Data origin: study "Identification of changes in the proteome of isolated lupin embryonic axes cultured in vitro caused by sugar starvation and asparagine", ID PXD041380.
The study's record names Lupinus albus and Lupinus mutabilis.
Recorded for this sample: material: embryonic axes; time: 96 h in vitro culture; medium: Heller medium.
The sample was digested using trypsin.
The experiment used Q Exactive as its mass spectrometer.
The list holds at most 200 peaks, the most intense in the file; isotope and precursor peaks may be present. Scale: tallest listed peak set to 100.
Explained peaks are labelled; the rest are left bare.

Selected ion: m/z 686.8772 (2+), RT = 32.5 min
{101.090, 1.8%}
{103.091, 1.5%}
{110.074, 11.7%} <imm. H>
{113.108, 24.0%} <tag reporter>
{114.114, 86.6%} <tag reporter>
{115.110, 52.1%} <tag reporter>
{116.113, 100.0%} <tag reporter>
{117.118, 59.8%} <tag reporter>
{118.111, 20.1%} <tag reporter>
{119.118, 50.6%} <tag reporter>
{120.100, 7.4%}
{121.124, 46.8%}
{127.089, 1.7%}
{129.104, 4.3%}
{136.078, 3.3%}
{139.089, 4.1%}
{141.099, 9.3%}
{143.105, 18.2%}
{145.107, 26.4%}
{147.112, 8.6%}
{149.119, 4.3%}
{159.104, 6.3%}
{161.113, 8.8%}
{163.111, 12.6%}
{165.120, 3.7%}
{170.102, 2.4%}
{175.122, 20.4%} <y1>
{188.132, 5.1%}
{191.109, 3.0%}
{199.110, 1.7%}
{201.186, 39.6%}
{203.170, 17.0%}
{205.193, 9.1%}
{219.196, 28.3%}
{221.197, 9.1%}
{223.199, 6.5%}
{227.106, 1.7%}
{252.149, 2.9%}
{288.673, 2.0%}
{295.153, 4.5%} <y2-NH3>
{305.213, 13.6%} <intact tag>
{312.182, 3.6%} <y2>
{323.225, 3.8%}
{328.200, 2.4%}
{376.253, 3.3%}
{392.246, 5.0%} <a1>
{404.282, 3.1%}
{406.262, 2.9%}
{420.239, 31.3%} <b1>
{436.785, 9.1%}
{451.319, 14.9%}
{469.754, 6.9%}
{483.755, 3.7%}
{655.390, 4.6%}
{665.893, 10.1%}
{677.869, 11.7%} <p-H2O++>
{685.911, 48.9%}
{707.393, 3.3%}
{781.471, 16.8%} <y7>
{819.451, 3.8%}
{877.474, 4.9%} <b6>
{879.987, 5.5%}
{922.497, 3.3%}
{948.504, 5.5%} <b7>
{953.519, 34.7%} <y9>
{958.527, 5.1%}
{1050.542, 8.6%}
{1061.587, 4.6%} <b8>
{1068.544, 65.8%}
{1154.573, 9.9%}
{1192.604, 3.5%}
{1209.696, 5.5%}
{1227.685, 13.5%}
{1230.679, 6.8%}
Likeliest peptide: (itraq8)-DGDSVVALHR (confidence 99%)
Chemical formula: C51[13C]7H97N18[15N]O19 | Calculated monoisotopic mass: 1371.7413 Da | Intensity explained: 51% | Bond coverage: 6 of 9 | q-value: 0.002 | Neutral mass: 1371.740 Da | Residues whose order the peaks leave open: G2-D3, S4-V6